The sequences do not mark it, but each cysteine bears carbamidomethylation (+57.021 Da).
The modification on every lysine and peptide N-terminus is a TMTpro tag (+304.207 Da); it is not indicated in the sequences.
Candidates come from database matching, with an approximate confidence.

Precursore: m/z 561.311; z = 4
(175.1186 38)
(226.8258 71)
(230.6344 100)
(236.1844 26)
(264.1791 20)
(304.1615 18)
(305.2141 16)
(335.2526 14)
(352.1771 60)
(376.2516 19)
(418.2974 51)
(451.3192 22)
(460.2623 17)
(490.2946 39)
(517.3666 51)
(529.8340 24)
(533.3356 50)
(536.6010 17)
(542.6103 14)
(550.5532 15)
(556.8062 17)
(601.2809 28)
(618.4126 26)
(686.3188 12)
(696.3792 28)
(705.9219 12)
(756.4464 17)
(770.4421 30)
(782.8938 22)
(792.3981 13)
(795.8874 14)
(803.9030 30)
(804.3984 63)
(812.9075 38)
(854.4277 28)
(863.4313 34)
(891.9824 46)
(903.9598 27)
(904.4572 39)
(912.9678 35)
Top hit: LVTPGIRPQGSEAGDQ[+0.9840]RR - high, 90%
PTMs: deamidation on Q16; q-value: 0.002
Fragment annotation:
175.1186,y1
230.6344,y3^2
305.2141,tag ion
352.1771,y6^2
418.2974,b1
460.2623,y3
517.3666,b2
556.8062,p-H2O^4
601.2809,y11^2
618.4126,b3
686.3188,y6-NH3
705.9219,b11^2
770.4421,b12^2
803.9030,y15-H2O^2
804.3984,y15-NH3^2
812.9075,y15^2
854.4277,y16-H2O^2
863.4313,y16^2
891.9824,b15^2
903.9598,y17-H2O^2
904.4572,y17-NH3^2
912.9678,y17^2

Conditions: Proteolysis was carried out with trypsin. The mass spectrometer was Orbitrap Fusion Lumos.